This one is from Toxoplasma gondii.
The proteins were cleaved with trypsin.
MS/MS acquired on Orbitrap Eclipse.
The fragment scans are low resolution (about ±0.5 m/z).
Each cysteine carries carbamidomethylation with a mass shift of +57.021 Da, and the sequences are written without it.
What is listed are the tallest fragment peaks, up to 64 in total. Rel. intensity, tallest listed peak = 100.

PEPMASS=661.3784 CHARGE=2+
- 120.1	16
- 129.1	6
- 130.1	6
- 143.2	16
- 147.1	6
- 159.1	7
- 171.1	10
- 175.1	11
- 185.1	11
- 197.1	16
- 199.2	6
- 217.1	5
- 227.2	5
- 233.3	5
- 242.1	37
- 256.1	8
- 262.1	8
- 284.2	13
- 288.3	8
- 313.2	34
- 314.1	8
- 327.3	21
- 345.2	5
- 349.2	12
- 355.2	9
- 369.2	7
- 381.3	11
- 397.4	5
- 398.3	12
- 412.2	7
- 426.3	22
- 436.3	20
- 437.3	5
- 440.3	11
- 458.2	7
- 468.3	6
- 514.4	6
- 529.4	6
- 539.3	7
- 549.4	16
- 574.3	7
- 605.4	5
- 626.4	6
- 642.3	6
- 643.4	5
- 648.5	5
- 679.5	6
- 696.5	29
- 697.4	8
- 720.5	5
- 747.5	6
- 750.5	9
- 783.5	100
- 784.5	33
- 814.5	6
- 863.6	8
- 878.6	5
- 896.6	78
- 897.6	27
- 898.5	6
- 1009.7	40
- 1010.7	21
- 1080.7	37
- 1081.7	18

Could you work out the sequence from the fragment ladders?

From precursor m/z 661.3784 and charge 2+, the neutral mass comes to 1320.742 Da.

Start at 19.018 (water plus a proton) and follow the y series from the C-terminus:
y1 175.1: +156.1 = R
y2 262.1: +87.0 = S
y3 349.2: +87.1 = S
y4 436.3: +87.1 = S
y5 549.4: +113.1 = L/I
y6 696.5: +147.1 = F
y7 783.5: +87.0 = S
y8 896.6: +113.1 = L/I
y9 1009.7: +113.1 = L/I
y10 1080.7: +71.0 = A
From the end of the y ladder to the whole peptide (MH+): 241.0 = possibly K/Q + L/I (order not shown)

In the b series, reading runs from the N-terminus and begins at a proton (1.007):
b2 143.2: +142.2 = a mass that would fit A + A
b3 242.1: +98.9 = V
b4 313.2: +71.1 = A
b5 426.3: +113.1 = L/I
b7 626.4: +200.1 = possibly A + E, or L/I + S, or T + V (order not shown)

So far the sequence reads {142.2}VALLSFLSSSR, with masses in place of the unread parts. Any L could be I.

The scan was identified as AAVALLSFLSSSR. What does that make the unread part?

AA accounts for the 142.2 gap (calc. 142.074).
Calculated mass 1320.740 Da; observed 1320.742 Da.

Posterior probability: 99%
Explained peaks: 120.1: imm F, 143.2: b2, 175.1: y1, 242.1: b3, 262.1: y2, 313.2: b4, 349.2: y3, 398.3: a5, 426.3: b5, 436.3: y4, 437.3: y4 13C, 549.4: y5, 626.4: b7, 679.5: y6-NH3, 696.5: y6, 697.4: y6 13C, 783.5: y7, 784.5: y7 13C, 878.6: y8-H2O, 896.6: y8, 897.6: y8 13C, 1009.7: y9, 1010.7: y9 13C, 1080.7: y10, 1081.7: y10 13C